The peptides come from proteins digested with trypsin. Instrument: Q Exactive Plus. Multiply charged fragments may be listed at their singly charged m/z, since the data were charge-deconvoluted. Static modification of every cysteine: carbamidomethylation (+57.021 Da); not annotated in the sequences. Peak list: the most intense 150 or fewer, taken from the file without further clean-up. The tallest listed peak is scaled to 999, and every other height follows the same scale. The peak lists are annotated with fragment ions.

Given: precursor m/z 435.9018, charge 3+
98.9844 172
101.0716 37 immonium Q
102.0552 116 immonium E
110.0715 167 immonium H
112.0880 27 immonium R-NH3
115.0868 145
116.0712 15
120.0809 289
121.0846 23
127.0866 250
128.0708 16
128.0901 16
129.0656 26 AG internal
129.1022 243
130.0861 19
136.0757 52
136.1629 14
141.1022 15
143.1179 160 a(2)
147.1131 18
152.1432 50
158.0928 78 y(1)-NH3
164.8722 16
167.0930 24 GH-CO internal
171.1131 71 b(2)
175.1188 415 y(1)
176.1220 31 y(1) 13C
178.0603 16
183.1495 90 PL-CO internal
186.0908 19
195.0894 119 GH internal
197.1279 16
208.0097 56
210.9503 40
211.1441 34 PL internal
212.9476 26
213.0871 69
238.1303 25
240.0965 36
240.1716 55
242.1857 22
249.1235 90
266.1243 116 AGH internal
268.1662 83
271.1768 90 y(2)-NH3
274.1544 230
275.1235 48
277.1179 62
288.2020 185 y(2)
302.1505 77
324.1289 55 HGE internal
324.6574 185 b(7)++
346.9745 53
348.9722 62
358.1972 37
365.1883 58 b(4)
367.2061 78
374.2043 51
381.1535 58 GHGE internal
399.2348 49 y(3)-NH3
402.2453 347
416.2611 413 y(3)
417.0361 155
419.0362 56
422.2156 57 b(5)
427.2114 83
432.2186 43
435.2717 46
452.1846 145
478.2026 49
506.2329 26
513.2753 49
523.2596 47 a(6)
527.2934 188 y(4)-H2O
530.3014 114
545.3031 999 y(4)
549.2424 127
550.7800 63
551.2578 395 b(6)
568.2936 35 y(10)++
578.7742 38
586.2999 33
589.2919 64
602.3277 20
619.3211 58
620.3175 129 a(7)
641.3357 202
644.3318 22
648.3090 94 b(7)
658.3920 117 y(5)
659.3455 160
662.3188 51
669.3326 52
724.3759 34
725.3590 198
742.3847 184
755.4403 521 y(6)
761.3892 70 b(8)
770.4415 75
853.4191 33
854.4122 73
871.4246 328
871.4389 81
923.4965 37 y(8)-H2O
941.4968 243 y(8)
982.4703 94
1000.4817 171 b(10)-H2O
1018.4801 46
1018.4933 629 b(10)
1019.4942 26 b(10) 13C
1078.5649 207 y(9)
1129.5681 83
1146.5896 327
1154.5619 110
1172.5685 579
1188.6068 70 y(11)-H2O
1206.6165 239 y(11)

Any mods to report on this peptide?
Modifications to report: none.

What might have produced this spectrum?
#1 VAGHGEPLEQLR (99%)

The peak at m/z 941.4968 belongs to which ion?
m/z 941.4968 is y(8): the last 8 residues (GEPLEQLR), charge 1+.